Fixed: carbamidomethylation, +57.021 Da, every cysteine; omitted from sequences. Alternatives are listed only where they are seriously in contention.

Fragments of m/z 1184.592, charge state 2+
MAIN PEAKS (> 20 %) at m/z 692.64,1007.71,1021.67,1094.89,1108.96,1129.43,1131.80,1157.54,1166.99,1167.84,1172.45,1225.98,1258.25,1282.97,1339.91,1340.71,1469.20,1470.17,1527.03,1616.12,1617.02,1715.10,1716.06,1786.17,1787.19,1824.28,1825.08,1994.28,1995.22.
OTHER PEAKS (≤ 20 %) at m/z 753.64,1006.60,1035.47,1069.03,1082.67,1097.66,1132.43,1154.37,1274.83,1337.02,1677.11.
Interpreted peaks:
y6 692.64
y9 1007.71
y10 1094.89
y11 1225.98
y12 1282.97
y13 1339.91
y15 1616.12
y16 1715.10
y17 1786.17
b8 753.64
b13 1274.83
b17 1677.11
b18 1824.28
b20 1994.28
b11-H2O 1069.03
y15 isotope 1617.02
y16 isotope 1716.06
y17 isotope 1787.19
b18 isotope 1825.08
Possible peptides:
1. GDLLAIAVFEGGMSDEAFGILDK: 0.99
Mods: none | Elemental formula: C106H166N24O35S | Theoretical neutral mass: 2367.1668 Da | Backbone bonds with an ion: 11 of 22 | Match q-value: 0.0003 | Order not fixed by the main ion series: G1-I6, F9-E10, D15-A17, G19-I20, L21-K23

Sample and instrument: Species: Selaginella moellendorffii. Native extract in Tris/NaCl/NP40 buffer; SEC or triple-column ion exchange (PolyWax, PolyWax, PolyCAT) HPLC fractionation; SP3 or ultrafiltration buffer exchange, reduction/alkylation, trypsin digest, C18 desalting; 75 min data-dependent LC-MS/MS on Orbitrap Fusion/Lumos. Sample conditions: run type: fraction series; material: green tissue; extract: native protein extract, size exclusion chromatography; fraction: SEC fraction 30. Digestion of the proteins employed trypsin. For these measurements the instrument was Orbitrap Fusion Lumos. Fragments were measured at unit resolution, so match them within 0.5 m/z.